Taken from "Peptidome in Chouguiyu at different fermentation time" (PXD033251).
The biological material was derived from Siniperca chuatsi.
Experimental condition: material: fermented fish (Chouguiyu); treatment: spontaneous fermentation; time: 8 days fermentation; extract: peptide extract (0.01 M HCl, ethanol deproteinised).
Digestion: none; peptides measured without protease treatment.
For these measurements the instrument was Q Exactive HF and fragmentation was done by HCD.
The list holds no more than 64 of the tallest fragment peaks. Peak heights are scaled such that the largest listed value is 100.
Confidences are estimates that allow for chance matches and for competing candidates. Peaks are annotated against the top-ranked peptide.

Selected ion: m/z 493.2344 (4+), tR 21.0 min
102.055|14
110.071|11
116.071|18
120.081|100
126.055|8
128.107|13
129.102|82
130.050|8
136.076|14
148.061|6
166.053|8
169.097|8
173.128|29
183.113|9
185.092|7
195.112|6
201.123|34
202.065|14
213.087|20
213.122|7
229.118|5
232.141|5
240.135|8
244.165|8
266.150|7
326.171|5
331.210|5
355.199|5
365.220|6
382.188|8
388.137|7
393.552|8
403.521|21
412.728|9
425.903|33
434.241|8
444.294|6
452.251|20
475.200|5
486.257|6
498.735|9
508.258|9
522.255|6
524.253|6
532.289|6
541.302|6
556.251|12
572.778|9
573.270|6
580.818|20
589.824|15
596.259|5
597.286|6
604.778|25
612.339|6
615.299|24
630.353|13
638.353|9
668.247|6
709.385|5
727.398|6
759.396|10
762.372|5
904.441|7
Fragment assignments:
  166.053 y1
  498.735 y8++
  556.251 y9++
  604.778 y10++
  403.521 y10+++
  486.257 b4
  615.299 b5
  762.372 b6
  524.253 y9-CH4SO++
  572.778 y10-CH4SO++
  596.259 y10-NH3++
  597.286 b5-H2O
  326.171 int(PDL)
  388.137 int(EEE)
  541.302 int(PDLSK)
  102.055 Imm-E
  110.071 Imm-H
  120.081 Imm-F
Best match: KVEEEFPDLSKHNNHM(+15.99)
Conf.: fairly high, 90%
Calculated monoisotopic mass: 1968.9000 Da
Precursor error: +4.3 ppm
Bond coverage: 6 of 15
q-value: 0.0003
Protein: creatine kinase (C7ASM1)
Observed mass: 1968.908 Da
Order not fixed by the main ion series: K1-E4, L9-H15